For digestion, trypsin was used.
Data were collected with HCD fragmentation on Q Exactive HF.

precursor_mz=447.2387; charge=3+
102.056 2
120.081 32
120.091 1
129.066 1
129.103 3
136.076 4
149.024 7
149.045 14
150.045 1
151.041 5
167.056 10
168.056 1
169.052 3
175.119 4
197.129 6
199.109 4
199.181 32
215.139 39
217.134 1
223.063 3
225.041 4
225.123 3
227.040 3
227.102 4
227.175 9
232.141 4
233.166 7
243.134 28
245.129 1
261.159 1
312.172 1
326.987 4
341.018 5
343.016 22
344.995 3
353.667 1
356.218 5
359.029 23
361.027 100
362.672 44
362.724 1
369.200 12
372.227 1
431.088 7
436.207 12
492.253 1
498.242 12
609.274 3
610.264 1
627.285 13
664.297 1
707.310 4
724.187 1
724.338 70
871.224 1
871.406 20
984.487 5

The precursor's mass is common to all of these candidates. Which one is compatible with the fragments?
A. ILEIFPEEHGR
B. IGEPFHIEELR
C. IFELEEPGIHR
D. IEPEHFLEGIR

Candidate A: ILEIFPEEHGR.

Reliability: 0.99
Labelled peaks: 102.056 is imm(E) | 120.081 is imm(F) | 175.119 is y1 | 199.109 is int(PE-CO) | 199.181 is a2 | 215.139 is int(LE-CO) | 217.134 is int(FP-CO) | 225.123 is int(LE-H2O) | 227.102 is int(PE) | 227.175 is b2 | 232.141 is y2 | 233.166 is int(IF-CO) | 243.134 is int(LE) | 245.129 is int(FP) | 261.159 is int(IF) | 353.667 is y6-H2O^2 | 356.218 is b3 | 362.672 is y6^2 | 369.200 is y3 | 436.207 is y7^2 | 498.242 is y4 | 609.274 is y5-H2O | 610.264 is y5-NH3 | 627.285 is y5 | 707.310 is y6-NH3 | 724.338 is y6 | 871.406 is y7 | 984.487 is y8